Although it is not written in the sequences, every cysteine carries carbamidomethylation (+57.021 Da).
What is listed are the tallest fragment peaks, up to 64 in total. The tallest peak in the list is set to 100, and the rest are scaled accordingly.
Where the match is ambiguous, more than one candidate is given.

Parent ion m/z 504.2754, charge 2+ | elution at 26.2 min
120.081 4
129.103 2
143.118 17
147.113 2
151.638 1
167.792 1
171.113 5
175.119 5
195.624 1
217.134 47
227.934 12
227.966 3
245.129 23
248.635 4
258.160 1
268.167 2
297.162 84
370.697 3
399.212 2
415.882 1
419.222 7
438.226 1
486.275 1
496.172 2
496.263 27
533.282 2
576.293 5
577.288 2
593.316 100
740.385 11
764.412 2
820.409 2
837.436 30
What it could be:
1. AVPFPPSHR (confidence 99%)
PTMs: none; Cleavages seen: 6 of 8; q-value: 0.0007
Ions assigned: imm. F 120.081; a2 143.118; b2 171.113; y1 175.119; internal PF-CO 217.134; internal PF 245.129; y4++ 248.635; b3 268.167; y5++ 297.162; y6++ 370.697; y3 399.212; y7++ 419.222; y4 496.263; y5-NH3 576.293; y5 593.316; y6 740.385; y7-NH3 820.409; y7 837.436

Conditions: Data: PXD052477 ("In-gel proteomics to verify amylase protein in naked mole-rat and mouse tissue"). Species listed for the study: Mus musculus and Heterocephalus glaber. Sample conditions: extract: in-gel tryptic digest. The digest was prepared with trypsin. Instrument: Orbitrap Exploris 480 (fragmentation by HCD).